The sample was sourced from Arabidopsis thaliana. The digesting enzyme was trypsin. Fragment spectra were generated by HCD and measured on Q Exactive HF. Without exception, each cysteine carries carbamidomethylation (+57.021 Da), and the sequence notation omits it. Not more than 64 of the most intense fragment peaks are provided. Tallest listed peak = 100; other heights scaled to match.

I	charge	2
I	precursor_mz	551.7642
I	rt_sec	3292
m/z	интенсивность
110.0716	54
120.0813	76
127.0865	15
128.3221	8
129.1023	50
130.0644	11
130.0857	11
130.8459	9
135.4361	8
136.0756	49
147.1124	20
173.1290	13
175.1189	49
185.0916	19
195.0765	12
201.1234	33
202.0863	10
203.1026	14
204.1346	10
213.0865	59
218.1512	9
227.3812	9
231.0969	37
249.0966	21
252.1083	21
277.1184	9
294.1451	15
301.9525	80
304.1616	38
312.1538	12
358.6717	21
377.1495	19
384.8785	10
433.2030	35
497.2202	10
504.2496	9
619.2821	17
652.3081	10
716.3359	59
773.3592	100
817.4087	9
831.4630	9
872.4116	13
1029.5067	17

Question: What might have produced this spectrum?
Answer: ETVGPWEER
Confidence: secure

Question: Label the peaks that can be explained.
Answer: 773.3592: y6, 213.0865: b2-H2O, 716.3359: y5, 175.1189: y1, 304.1616: y2, 231.0969: b2, 433.2030: y3, 201.1234: int. TV, 358.6717: y5 2+, 619.2821: y4, 203.1026: a2, 173.1290: int. TV-CO, 312.1538: b3-H2O, 652.3081: b6-H2O

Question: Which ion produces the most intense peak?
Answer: That's y6 at m/z 773.3592, in other words the last 6 residues (GPWEER), charge 1+.